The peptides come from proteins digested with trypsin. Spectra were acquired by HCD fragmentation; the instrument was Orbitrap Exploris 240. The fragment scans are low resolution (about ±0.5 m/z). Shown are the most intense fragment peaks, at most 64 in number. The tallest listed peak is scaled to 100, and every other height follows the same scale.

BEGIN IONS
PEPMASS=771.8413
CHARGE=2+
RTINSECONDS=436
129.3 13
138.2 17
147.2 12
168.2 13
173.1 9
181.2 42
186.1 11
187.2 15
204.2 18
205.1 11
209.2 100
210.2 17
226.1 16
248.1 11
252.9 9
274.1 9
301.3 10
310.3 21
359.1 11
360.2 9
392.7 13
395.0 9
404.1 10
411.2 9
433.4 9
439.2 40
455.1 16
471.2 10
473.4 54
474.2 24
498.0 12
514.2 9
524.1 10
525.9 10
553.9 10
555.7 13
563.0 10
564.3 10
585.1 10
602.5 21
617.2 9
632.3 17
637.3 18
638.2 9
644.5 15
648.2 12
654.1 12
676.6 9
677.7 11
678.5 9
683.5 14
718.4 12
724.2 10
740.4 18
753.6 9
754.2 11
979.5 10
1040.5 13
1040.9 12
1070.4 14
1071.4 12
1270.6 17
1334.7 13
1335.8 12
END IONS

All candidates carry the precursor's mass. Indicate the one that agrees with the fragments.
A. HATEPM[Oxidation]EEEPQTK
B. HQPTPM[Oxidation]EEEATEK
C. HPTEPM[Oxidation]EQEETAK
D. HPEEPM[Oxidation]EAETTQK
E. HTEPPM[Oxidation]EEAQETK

A (HATEPM[Oxidation]EEEPQTK). The b and y ion matches total 13 for A, 1 for B, 1 for C, 5 for D and 3 for E.

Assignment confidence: very high
Marked peaks: b(2) 209.2 | y(4) 473.4 | a(2) 181.2 | b(4) 439.2 | b(3) 310.3 | y(5) 602.5 | b(9) 1070.4 | b(6) 683.5 | y(11) 1334.7 | y(1)-H2O 129.3 | y(1) 147.2 | y(11) iso1 1335.8 | b(9) iso1 1071.4 | y(2) 248.1 | a(4) 411.2